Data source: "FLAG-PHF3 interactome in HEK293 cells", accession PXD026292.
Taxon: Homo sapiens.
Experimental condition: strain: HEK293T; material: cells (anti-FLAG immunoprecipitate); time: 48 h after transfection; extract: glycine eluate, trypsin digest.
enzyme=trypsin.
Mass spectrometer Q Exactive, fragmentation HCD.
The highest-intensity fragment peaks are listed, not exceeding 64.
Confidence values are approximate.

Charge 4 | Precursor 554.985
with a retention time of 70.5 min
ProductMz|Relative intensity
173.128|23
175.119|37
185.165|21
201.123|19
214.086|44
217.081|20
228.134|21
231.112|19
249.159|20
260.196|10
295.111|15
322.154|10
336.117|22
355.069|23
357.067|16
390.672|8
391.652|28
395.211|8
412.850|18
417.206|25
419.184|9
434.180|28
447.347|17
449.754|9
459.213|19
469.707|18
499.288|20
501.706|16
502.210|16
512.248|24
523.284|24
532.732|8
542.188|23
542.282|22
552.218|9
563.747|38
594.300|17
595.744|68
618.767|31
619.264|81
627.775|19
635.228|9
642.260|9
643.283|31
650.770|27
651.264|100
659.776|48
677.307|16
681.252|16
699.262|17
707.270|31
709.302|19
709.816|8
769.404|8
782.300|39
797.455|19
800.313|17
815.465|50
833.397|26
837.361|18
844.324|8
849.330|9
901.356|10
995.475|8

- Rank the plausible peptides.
  YGDSEFTVQSTTGHC(mmts)VHM(ox)R (0.99)

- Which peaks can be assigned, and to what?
  175.119 [y1], 322.154 [y2], 336.117 [b3], 459.213 [y3], 469.707 [y8-64^2], 501.706 [y8^2], 502.210 [y8^2 iso1], 563.747 [y10-64^2], 595.744 [y10^2], 627.775 [y11-64^2], 643.283 [y5-64], 650.770 [y11-18^2], 651.264 [y11-17^2], 659.776 [y11^2], 677.307 [y12-64^2], 681.252 [b6-18], 699.262 [b6], 707.270 [y5], 709.302 [y12^2], 782.300 [b7-18], 800.313 [b7], 837.361 [y7-64], 901.356 [y7]